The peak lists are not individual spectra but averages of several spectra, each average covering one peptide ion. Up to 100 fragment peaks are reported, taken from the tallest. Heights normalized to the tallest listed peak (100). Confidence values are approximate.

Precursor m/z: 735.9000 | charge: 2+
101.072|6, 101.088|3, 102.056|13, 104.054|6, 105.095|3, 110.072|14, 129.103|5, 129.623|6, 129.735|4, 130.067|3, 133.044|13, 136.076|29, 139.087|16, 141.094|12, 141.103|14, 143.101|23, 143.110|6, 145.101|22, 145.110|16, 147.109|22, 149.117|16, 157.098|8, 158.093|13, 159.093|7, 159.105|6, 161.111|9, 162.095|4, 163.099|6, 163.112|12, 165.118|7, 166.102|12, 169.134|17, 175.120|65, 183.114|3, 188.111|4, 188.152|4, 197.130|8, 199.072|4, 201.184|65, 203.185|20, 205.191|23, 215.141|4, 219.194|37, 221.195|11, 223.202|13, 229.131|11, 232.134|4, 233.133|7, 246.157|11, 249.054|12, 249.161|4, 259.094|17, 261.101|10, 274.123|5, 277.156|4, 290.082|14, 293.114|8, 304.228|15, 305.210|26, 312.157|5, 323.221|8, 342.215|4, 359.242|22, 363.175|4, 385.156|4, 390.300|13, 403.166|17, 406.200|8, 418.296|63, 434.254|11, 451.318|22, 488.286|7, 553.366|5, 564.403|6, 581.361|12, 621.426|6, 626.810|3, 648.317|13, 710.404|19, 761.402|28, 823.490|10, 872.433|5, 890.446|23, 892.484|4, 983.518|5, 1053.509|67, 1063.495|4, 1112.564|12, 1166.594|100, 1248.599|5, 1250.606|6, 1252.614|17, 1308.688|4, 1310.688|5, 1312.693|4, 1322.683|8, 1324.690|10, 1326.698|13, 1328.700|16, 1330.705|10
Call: (itraq8)-LYELC(cam)EIAR 99%
Elemental formula: C58[13C]7H107N16[15N]O19S
Monoisotopic mass: 1469.7855 Da
Backbone bonds with an ion: 8 of 8
From protein: Phosphopentomutase (deoB, P0A6K6)
Location: 190-198
Protein's organism: Escherichia coli
Assigned peaks: y1 (175.12), y2 (246.16), y3 (359.24), y4 (488.29), y5 (648.32), y6 (761.40), y7 (890.45), y8 (1053.51), b1 (418.30), b2 (581.36), b3 (710.40), b4 (823.49), b5 (983.52), b6 (1112.56), y1-NH3 (158.09), y2-NH3 (229.13), y3-NH3 (342.22), y7-H2O (872.43), a1 (390.30), a2 (553.37), int(ELC(cam)-H2O) (385.16), int(ELC(cam)) (403.17), int(YEL) (406.20), E immonium (102.06), C(cam) immonium (133.04), Y immonium (136.08), whole tag (305.21)

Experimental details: The sample was taken from Escherichia coli. The technique used to fragment the peptides was HCD.